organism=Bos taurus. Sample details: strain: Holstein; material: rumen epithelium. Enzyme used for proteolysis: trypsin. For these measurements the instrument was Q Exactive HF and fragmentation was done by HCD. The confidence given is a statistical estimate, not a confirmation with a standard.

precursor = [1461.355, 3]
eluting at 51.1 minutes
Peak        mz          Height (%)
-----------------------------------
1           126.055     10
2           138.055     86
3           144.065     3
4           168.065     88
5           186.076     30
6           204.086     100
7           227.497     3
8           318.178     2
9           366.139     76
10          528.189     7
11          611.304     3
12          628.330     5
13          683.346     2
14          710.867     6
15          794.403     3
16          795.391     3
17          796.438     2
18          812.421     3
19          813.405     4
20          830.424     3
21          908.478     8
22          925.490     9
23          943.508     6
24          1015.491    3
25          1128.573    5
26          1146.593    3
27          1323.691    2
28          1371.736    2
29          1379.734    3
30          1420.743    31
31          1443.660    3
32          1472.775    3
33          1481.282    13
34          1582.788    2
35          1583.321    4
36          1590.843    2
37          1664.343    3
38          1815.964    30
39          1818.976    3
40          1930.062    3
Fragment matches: 318.178 -> y3, 683.346 -> y6, 796.438 -> y7, 1323.691 -> y12, 1420.743 -> y13, 710.867 -> y13^2, 1590.843 -> y15, 1815.964 -> y17, 908.478 -> y17^2, 628.330 -> b6, 830.424 -> b8, 943.508 -> b9, 611.304 -> b6-NH3, 812.421 -> b8-H2O, 813.405 -> b8-NH3, 138.055 -> oxonium HexNAc fragment, 144.065 -> oxonium HexNAc fragment, 168.065 -> oxonium HexNAc-2H2O, 186.076 -> oxonium HexNAc-H2O, 204.086 -> oxonium HexNAc, 366.139 -> oxonium HexHexNAc, 528.189 -> oxonium Hex2HexNAc, 1379.734 -> Y0^2, 1481.282 -> Y1^2
Candidate sequences:
1. IADTN[+1622.5816]ITTIPQGLPPSLTELHLDGNK with an M+1 precursor: 0.90
Chemical formula: C183H302N36O86
Theoretical neutral mass: 4380.0365 Da
Matched intensity: 89%
Cleavages seen: 9 of 25
Protein: Decorin (DCN, P21793)
Species: Bos taurus
Neutral mass: 4381.043 Da (M+1 peak)
Residues whose order the peaks leave open: I1-I6, P10-Q11, G12-L13, P15-E19, H21-D23, G24-K26